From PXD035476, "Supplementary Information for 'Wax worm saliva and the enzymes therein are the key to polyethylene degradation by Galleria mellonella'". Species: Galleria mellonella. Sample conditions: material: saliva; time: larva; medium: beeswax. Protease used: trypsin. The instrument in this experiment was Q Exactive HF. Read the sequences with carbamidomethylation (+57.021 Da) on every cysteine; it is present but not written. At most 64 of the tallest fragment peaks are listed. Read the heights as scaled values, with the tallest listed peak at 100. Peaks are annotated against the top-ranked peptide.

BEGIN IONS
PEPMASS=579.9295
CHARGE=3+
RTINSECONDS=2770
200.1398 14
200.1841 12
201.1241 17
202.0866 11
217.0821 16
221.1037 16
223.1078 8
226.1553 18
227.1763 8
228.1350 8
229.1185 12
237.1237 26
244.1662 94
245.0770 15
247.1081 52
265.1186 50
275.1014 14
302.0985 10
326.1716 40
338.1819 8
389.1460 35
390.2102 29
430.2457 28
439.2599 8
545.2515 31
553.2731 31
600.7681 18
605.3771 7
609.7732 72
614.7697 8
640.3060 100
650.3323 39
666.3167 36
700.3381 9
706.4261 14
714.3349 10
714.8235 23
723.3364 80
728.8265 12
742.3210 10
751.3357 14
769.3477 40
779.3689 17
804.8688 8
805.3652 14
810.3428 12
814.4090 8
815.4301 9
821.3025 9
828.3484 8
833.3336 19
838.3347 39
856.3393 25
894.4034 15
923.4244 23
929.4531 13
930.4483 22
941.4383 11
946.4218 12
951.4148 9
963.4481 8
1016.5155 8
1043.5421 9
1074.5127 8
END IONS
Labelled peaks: 390.2102 y3, 553.2731 y4, 640.3060 y5, 769.3477 y6, 609.7732 y10^2+, 666.3167 y11^2+, 723.3364 y12^2+, 804.8688 y13^2+, 856.3393 b7, 751.3357 y6-18, 600.7681 y10-18^2+, 714.3349 y12-18^2+, 714.8235 y12-17^2+, 275.1014 b2-18, 389.1460 b3-18, 838.3347 b7-18, 951.4148 b8-18, 265.1186 a2, 828.3484 a7, 200.1398 internal NI-28, 217.0821 internal ES, 228.1350 internal NI, 805.3652 y13^2+ M+1
Proposed sequence: EYNIEANIESYTNR and a sodium ion in place of a proton (+21.982 Da), position not fixed by the fragments 90%
Source protein: Hexamerin S (HexS, A0A3G1T1T9); Residues: 63-76; Precursor neutral mass: 1736.767 Da